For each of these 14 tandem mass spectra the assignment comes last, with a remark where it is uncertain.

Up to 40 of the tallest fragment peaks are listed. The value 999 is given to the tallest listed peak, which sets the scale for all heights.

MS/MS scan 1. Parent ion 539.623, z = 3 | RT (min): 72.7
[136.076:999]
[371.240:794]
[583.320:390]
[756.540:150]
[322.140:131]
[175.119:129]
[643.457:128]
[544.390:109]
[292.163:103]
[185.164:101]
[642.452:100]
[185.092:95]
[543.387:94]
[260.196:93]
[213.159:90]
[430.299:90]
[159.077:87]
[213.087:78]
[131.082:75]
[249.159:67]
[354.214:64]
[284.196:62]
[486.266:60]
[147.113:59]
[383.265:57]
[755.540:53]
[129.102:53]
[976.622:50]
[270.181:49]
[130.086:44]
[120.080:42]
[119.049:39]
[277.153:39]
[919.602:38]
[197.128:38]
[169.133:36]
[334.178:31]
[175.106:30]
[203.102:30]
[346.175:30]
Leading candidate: LVETLDSYIPDPVR
Probability: 90%
PTMs: none; Theoretical neutral mass: 1615.8457 Da; Share of listed intensity explained: 64%; Backbone bonds with an ion: 5 of 13; Measured neutral mass: 1615.847 Da
Assigned peaks:
| m/z | ion |
|---|---|
| 175.119 | y1 |
| 371.240 | y3 |
| 486.266 | y4 |
| 583.320 | y5 |
| 292.163 | y5^2 |
| 213.159 | b2 |
| 354.214 | y3-NH3 |
| 185.164 | a2 |
| 169.133 | internal PV-CO |
| 185.092 | internal PD-CO |
| 197.128 | internal PV |
| 213.087 | internal PD |
| 249.159 | internal YI-CO |
| 277.153 | internal YI |
| 136.076 | immonium Y |

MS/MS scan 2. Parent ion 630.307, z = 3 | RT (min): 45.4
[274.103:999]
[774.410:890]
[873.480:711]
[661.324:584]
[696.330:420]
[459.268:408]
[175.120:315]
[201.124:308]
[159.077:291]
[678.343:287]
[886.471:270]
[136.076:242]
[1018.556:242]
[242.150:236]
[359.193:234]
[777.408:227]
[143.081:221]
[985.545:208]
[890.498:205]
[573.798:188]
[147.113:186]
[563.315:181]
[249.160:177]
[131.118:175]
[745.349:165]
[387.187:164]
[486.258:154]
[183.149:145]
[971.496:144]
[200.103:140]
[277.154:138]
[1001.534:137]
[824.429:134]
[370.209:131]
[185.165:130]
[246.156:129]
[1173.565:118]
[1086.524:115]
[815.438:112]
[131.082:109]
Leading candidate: AAGSLGSTASDFKGETFSR
Probability: 99%
PTMs: none; Theoretical neutral mass: 1887.8963 Da; Share of listed intensity explained: 19%; Backbone bonds with an ion: 9 of 18; Measured neutral mass: 1887.899 Da
Assigned peaks:
| m/z | ion |
|---|---|
| 175.120 | y1 |
| 696.330 | y6 |
| 824.429 | y7 |
| 971.496 | y8 |
| 486.258 | y8^2 |
| 1086.524 | y9 |
| 1173.565 | y10 |
| 745.349 | y14^2 |
| 143.081 | b2 |
| 200.103 | b3 |

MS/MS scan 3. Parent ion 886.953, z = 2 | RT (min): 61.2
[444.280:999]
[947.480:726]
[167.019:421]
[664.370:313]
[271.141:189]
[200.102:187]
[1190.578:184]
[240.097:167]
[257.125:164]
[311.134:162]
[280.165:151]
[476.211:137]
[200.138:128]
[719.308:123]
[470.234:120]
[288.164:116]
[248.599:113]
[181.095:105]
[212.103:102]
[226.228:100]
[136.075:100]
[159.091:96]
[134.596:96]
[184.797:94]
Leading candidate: AAQQALGWPADGYPTVK
Probability: 90%
PTMs: none; Theoretical neutral mass: 1771.8893 Da; Share of listed intensity explained: 60%; Backbone bonds with an ion: 6 of 16; Measured neutral mass: 1771.891 Da
Assigned peaks:
| m/z | ion |
|---|---|
| 444.280 | y4 |
| 664.370 | y6 |
| 947.480 | y9 |
| 1190.578 | y11 |
| 271.141 | b3 |
| 470.234 | b5 |
| 200.102 | internal AQ |
| 257.125 | internal QQ |
| 136.075 | immonium Y |
| 159.091 | immonium W |

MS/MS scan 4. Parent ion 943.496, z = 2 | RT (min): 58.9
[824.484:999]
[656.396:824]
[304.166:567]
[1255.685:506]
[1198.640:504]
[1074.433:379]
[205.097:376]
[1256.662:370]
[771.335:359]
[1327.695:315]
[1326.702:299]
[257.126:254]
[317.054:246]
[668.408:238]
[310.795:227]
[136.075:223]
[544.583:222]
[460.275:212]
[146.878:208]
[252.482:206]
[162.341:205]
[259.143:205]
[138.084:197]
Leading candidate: GFVAGQAGPNYPAPVEAIK
Probability: 90%
PTMs: none; Theoretical neutral mass: 1884.9734 Da; Share of listed intensity explained: 56%; Backbone bonds with an ion: 7 of 18; Measured neutral mass: 1884.977 Da
Assigned peaks:
| m/z | ion |
|---|---|
| 460.275 | y4 |
| 656.396 | y6 |
| 824.484 | y8 |
| 1198.640 | y11 |
| 1326.702 | y13 |
| 205.097 | b2 |
| 304.166 | b3 |
| 257.126 | internal AGQ |
| 136.075 | immonium Y |
| 1327.695 | y13 13C |

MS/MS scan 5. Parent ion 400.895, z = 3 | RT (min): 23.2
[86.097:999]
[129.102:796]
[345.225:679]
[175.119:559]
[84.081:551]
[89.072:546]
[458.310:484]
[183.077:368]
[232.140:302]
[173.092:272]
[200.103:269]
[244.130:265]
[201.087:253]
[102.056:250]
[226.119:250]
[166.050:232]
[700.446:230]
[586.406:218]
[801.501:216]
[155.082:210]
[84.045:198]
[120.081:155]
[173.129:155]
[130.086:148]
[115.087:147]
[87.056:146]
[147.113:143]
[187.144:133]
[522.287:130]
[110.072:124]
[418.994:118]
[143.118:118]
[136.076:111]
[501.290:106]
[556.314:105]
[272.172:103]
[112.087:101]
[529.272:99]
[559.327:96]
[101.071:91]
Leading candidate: AQAETNKILGR
Probability: 99%
PTMs: none; Theoretical neutral mass: 1199.6622 Da; Share of listed intensity explained: 61%; Backbone bonds with an ion: 8 of 10; Measured neutral mass: 1199.663 Da
Assigned peaks:
| m/z | ion |
|---|---|
| 175.119 | y1 |
| 232.140 | y2 |
| 345.225 | y3 |
| 458.310 | y4 |
| 586.406 | y5 |
| 700.446 | y6 |
| 801.501 | y7 |
| 501.290 | y9^2 |
| 200.103 | b2 |
| 556.314 | y10-H2O^2 |
| 183.077 | b2-NH3 |
| 173.092 | internal AE-CO |
| 201.087 | internal AE |
| 84.045 | immonium E-H2O |
| 84.081 | immonium K-NH3 |
| 86.097 | immonium L/I |
| 87.056 | immonium N |
| 101.071 | immonium Q |
| 102.056 | immonium E |
| 112.087 | immonium R-NH3 |

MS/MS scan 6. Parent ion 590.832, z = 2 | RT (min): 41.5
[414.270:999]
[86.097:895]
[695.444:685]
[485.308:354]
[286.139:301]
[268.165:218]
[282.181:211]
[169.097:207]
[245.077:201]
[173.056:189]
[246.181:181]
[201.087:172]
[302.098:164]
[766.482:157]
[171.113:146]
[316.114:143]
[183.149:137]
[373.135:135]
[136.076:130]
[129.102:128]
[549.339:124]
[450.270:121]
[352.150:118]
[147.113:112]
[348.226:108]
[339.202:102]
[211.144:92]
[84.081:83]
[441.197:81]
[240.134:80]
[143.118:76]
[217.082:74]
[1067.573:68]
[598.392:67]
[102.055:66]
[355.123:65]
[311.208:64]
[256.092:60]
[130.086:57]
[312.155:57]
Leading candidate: LGDEAPIAPAVK
Probability: 99%
PTMs: none; Theoretical neutral mass: 1179.6499 Da; Share of listed intensity explained: 92%; Backbone bonds with an ion: 10 of 11; Measured neutral mass: 1179.649 Da
Assigned peaks:
| m/z | ion |
|---|---|
| 147.113 | y1 |
| 246.181 | y2 |
| 414.270 | y4 |
| 485.308 | y5 |
| 598.392 | y6 |
| 695.444 | y7 |
| 348.226 | y7^2 |
| 766.482 | y8 |
| 1067.573 | y11 |
| 171.113 | b2 |
| 286.139 | b3 |
| 129.102 | y1-H2O |
| 130.086 | y1-NH3 |
| 143.118 | a2 |
| 169.097 | internal AP |
| 173.056 | internal GD |
| 183.149 | internal PI-CO |
| 201.087 | internal EA |
| 211.144 | internal PI |
| 217.082 | internal DE-CO |
| 240.134 | internal APA |
| 245.077 | internal DE |
| 268.165 | internal PAV |
| 282.181 | internal API |
| 302.098 | internal GDE |
| 316.114 | internal DEA |
| 339.202 | internal APAV |
| 373.135 | internal GDEA |
| 450.270 | internal PIAPA |
| 549.339 | internal PIAPAV |
| 84.081 | immonium K-NH3 |
| 86.097 | immonium L/I |
| 102.055 | immonium E |

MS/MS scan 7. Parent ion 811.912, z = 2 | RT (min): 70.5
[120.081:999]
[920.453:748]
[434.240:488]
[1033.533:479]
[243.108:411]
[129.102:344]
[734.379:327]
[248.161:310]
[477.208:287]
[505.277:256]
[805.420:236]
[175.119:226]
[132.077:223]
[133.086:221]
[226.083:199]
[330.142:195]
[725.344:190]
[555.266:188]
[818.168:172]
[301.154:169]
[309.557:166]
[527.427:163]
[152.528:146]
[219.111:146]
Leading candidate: FSNQLLDATQAWTK
Probability: 99%
PTMs: none; Theoretical neutral mass: 1621.8100 Da; Share of listed intensity explained: 70%; Backbone bonds with an ion: 8 of 13; Measured neutral mass: 1621.809 Da
Assigned peaks:
| m/z | ion |
|---|---|
| 248.161 | y2 |
| 434.240 | y3 |
| 505.277 | y4 |
| 734.379 | y6 |
| 805.420 | y7 |
| 920.453 | y8 |
| 1033.533 | y9 |
| 477.208 | b4 |
| 129.102 | y1-H2O |
| 243.108 | internal NQ |
| 330.142 | internal SNQ |
| 120.081 | immonium F |

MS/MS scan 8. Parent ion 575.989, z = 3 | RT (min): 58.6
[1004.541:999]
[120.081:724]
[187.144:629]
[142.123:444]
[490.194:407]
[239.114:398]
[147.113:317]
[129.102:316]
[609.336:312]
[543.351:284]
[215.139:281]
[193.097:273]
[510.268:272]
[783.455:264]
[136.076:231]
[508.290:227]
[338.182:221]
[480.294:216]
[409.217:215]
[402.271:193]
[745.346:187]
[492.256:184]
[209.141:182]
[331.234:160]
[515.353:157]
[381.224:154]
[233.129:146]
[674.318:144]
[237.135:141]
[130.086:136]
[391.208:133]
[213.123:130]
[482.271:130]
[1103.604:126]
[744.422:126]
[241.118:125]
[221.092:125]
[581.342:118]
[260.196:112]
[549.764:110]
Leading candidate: ITGITHVPYNDLAALK
Probability: 99%
PTMs: none; Theoretical neutral mass: 1724.9461 Da; Share of listed intensity explained: 47%; Backbone bonds with an ion: 9 of 15; Measured neutral mass: 1724.945 Da
Assigned peaks:
| m/z | ion |
|---|---|
| 147.113 | y1 |
| 260.196 | y2 |
| 331.234 | y3 |
| 402.271 | y4 |
| 515.353 | y5 |
| 744.422 | y7 |
| 1004.541 | y9 |
| 1103.604 | y10 |
| 215.139 | b2 |
| 129.102 | y1-H2O |
| 130.086 | y1-NH3 |
| 187.144 | a2 |
| 338.182 | internal THV |
| 409.217 | internal GITH |
| 490.194 | internal PYND |
| 674.318 | internal PYNDLA |
| 136.076 | immonium Y |

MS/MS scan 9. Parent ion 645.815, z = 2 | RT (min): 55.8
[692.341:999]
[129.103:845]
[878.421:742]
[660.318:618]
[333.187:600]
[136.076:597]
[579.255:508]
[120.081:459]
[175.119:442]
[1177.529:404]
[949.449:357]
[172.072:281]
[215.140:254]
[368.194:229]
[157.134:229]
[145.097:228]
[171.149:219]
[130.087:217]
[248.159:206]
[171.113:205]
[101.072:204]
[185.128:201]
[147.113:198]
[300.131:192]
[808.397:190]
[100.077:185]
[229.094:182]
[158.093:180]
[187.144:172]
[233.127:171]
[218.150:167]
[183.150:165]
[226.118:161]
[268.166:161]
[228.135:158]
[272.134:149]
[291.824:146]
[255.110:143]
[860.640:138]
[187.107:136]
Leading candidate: IGGNAWLMDSAR
Probability: 50%
Competing matches: LGGNAWLMDSAR (50%)
Measured neutral mass: 1289.615 Da
Assigned peaks for the leading candidate:
| m/z | ion |
|---|---|
| 175.119 | y1 |
| 333.187 | y3 |
| 579.255 | y5 |
| 692.341 | y6 |
| 878.421 | y7 |
| 949.449 | y8 |
| 1177.529 | y11 |
| 171.113 | b2 |
| 228.135 | b3 |
| 158.093 | y1-NH3 |
| 229.094 | internal GGN |
| 300.131 | internal GGNA |

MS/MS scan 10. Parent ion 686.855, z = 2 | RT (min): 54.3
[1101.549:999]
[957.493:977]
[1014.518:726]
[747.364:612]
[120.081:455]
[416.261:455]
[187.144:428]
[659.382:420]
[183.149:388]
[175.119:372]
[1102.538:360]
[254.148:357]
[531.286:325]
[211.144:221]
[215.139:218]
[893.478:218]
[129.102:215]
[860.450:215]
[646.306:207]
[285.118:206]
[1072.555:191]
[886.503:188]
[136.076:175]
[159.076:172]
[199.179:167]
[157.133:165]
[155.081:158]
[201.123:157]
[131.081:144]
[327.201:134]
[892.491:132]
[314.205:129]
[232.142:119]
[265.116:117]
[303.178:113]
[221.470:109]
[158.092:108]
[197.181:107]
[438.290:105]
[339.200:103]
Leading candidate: GTISGPLTDDLAGR
Probability: 99%
PTMs: none; Theoretical neutral mass: 1371.6994 Da; Share of listed intensity explained: 67%; Backbone bonds with an ion: 12 of 13; Measured neutral mass: 1371.695 Da
Assigned peaks:
| m/z | ion |
|---|---|
| 175.119 | y1 |
| 232.142 | y2 |
| 303.178 | y3 |
| 416.261 | y4 |
| 531.286 | y5 |
| 646.306 | y6 |
| 747.364 | y7 |
| 860.450 | y8 |
| 957.493 | y9 |
| 1014.518 | y10 |
| 1101.549 | y11 |
| 159.076 | b2 |
| 158.092 | y1-NH3 |
| 254.148 | b3-H2O |
| 131.081 | a2 |
| 155.081 | internal GP |
| 183.149 | internal PL-CO |
| 187.144 | internal TI-CO |
| 201.123 | internal IS |
| 211.144 | internal PL |
| 215.139 | internal TI |

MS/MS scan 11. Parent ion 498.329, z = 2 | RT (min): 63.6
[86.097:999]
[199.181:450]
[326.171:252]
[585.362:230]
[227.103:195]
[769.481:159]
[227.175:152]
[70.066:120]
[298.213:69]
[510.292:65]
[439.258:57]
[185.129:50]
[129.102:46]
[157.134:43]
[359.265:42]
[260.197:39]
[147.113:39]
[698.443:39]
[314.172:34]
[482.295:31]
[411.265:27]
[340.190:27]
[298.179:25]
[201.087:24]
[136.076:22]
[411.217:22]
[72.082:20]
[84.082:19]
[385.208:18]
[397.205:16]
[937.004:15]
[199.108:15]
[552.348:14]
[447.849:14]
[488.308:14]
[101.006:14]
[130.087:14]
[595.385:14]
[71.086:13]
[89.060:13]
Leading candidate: LIALPEVIK
Probability: 99%
PTMs: none; Theoretical neutral mass: 994.6427 Da; Share of listed intensity explained: 88%; Backbone bonds with an ion: 7 of 8; Measured neutral mass: 994.643 Da
Assigned peaks:
| m/z | ion |
|---|---|
| 147.113 | y1 |
| 260.197 | y2 |
| 359.265 | y3 |
| 488.308 | y4 |
| 585.362 | y5 |
| 698.443 | y6 |
| 769.481 | y7 |
| 227.175 | b2 |
| 298.213 | b3 |
| 129.102 | y1-H2O |
| 130.087 | y1-NH3 |
| 199.181 | a2 |
| 157.134 | internal IA-CO |
| 185.129 | internal IA |
| 199.108 | internal PE-CO |
| 227.103 | internal PE |
| 326.171 | internal PEV |
| 439.258 | internal LPEV |
| 70.066 | immonium P |
| 72.082 | immonium V |
| 84.082 | immonium K-NH3 |
| 86.097 | immonium L/I |

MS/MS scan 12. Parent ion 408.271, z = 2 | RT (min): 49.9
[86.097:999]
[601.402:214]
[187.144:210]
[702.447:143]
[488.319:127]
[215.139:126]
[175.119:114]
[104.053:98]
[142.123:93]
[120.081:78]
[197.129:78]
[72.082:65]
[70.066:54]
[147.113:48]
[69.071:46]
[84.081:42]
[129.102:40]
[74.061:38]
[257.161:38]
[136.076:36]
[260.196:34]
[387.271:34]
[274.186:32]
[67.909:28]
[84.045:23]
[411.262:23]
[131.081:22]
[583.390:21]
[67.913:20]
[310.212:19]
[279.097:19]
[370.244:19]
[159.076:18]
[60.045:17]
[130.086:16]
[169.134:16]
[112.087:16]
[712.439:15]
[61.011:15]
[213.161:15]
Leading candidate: ITLTLVR
Probability: 99%
PTMs: none; Theoretical neutral mass: 814.5276 Da; Share of listed intensity explained: 75%; Backbone bonds with an ion: 6 of 6; Measured neutral mass: 814.527 Da
Assigned peaks:
| m/z | ion |
|---|---|
| 175.119 | y1 |
| 274.186 | y2 |
| 387.271 | y3 |
| 488.319 | y4 |
| 601.402 | y5 |
| 702.447 | y6 |
| 215.139 | b2 |
| 257.161 | y2-NH3 |
| 370.244 | y3-NH3 |
| 583.390 | y5-H2O |
| 197.129 | b2-H2O |
| 310.212 | b3-H2O |
| 411.262 | b4-H2O |
| 187.144 | a2 |
| 213.161 | internal LV |
| 72.082 | immonium V |
| 74.061 | immonium T |
| 86.097 | immonium L/I |
| 112.087 | immonium R-NH3 |

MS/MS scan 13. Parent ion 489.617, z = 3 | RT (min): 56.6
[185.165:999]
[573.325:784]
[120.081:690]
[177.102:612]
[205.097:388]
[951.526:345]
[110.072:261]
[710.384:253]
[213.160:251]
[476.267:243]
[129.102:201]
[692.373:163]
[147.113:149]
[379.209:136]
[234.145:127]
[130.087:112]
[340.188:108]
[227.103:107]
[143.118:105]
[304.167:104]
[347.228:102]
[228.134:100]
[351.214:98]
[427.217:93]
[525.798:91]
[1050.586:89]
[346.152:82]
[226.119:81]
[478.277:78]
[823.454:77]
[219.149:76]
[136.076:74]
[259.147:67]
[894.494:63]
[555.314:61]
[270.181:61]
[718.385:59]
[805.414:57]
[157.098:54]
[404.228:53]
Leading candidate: LVGFVGAIHPELSK
Probability: 99%
PTMs: none; Theoretical neutral mass: 1465.8293 Da; Share of listed intensity explained: 89%; Backbone bonds with an ion: 12 of 13; Measured neutral mass: 1465.829 Da
Assigned peaks:
| m/z | ion |
|---|---|
| 147.113 | y1 |
| 234.145 | y2 |
| 347.228 | y3 |
| 476.267 | y4 |
| 573.325 | y5 |
| 710.384 | y6 |
| 823.454 | y7 |
| 894.494 | y8 |
| 951.526 | y9 |
| 1050.586 | y10 |
| 525.798 | y10^2 |
| 213.160 | b2 |
| 270.181 | b3 |
| 129.102 | y1-H2O |
| 130.087 | y1-NH3 |
| 555.314 | y5-H2O |
| 692.373 | y6-H2O |
| 185.165 | a2 |
| 157.098 | internal VG |
| 177.102 | internal GF-CO |
| 205.097 | internal GF |
| 227.103 | internal PE |
| 228.134 | internal VGA |
| 304.167 | internal VGF |
| 340.188 | internal PEL |
| 379.209 | internal GAIH |
| 427.217 | internal PELS |
| 110.072 | immonium H |
| 120.081 | immonium F |

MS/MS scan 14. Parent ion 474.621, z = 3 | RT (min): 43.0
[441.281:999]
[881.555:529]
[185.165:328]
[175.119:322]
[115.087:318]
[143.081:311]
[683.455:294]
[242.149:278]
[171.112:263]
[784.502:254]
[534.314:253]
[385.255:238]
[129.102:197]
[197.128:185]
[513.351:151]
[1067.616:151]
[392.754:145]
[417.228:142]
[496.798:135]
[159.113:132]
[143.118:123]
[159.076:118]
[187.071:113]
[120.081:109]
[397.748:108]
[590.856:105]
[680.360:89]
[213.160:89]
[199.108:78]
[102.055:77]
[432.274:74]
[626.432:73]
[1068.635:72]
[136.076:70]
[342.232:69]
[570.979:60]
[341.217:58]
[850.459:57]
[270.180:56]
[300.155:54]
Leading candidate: AAVIGEPTGLKPIR
Probability: 99%
PTMs: none; Theoretical neutral mass: 1420.8402 Da; Share of listed intensity explained: 83%; Backbone bonds with an ion: 10 of 13; Measured neutral mass: 1420.841 Da
Assigned peaks:
| m/z | ion |
|---|---|
| 175.119 | y1 |
| 385.255 | y3 |
| 513.351 | y4 |
| 626.432 | y5 |
| 683.455 | y6 |
| 342.232 | y6^2 |
| 784.502 | y7 |
| 392.754 | y7^2 |
| 881.555 | y8 |
| 441.281 | y8^2 |
| 1067.616 | y10 |
| 534.314 | y10^2 |
| 590.856 | y11^2 |
| 143.081 | b2 |
| 242.149 | b3 |
| 432.274 | y8-H2O^2 |
| 496.798 | y9-H2O^2 |
| 115.087 | a2 |
| 143.118 | internal AV-CO |
| 159.076 | internal TG |
| 171.112 | internal AV |
| 185.165 | internal VI-CO |
| 187.071 | internal GE |
| 199.108 | internal PT |
| 213.160 | internal VI |
| 270.180 | internal VIG |
| 300.155 | internal IGE |
| 341.217 | internal AVIG |
| 102.055 | immonium E |

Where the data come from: The proteins underwent trypsin digestion. Instrument: Q Exactive, HCD.